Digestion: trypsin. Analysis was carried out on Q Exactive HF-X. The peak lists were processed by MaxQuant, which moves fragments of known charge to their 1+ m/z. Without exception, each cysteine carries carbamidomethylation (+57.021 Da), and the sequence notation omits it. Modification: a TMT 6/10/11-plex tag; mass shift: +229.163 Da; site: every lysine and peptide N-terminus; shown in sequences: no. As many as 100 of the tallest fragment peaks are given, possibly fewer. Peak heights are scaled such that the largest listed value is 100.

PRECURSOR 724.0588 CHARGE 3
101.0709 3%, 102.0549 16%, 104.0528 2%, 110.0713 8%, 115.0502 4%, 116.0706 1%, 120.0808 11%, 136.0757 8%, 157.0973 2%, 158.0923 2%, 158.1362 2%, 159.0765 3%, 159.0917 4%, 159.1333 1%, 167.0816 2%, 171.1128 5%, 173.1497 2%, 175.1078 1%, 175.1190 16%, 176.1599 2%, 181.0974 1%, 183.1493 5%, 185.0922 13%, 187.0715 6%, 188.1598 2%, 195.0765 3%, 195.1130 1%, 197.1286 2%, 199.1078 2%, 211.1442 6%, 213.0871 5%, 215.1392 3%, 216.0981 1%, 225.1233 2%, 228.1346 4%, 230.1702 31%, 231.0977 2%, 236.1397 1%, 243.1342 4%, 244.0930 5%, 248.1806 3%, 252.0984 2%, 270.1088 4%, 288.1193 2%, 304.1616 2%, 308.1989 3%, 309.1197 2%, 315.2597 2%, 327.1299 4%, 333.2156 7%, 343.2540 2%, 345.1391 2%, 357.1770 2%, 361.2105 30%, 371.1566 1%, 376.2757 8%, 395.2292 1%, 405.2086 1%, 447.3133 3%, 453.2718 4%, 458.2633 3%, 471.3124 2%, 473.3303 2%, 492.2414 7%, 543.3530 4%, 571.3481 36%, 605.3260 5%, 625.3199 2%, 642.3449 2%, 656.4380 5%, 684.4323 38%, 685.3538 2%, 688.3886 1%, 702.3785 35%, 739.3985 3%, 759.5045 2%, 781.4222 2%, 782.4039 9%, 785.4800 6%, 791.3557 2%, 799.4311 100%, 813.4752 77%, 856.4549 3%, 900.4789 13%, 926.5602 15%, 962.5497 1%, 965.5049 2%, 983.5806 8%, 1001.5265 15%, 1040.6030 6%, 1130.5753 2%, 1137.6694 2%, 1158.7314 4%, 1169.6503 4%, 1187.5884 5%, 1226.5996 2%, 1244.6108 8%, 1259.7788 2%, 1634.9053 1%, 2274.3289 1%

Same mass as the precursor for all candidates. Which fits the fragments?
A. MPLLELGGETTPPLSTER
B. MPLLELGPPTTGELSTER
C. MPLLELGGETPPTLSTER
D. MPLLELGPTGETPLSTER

Option A, MPLLELGGETTPPLSTER. Matched ions (b and y): 21 for A, 14 for B, 19 for C and 15 for D.

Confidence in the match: 99%
Explained peaks:
175.12: y1
304.16: y2
405.21: y3
492.24: y4
605.33: y5
702.38: y6
799.43: y7
900.48: y8
1001.53: y9
1130.58: y10
1187.59: y11
1244.61: y12
361.21: b1
458.26: b2
571.35: b3
684.43: b4
813.48: b5
926.56: b6
983.58: b7
1040.60: b8
1169.65: b9
158.09: y1-NH3
685.35: y6-NH3
781.42: y7-H2O
782.40: y7-NH3
1226.60: y12-H2O
333.22: a1
543.35: a3
656.44: a4
785.48: a5
115.05: int(GG)
159.08: int(GE-CO)
171.11: int(LG)
181.10: int(TP-H2O)
183.15: int(PL-CO)
187.07: int(GE)
195.11: int(PP)
199.11: int(TP)
211.14: int(PL)
213.09: int(ET-H2O)
215.14: int(LE-CO)
225.12: int(LE-H2O)
228.13: int(LGG)
231.10: int(ET)
243.13: int(LE)
244.09: int(GGE)
270.11: int(GET-H2O)
288.12: int(GET)
308.20: int(PPL)
345.14: int(GGET)
357.18: int(ELGG)
395.23: int(PPLS)
453.27: int(PLLE)
625.32: int(PPLSTE)
102.05: imm. E
104.05: imm. M
230.17: cleaved tag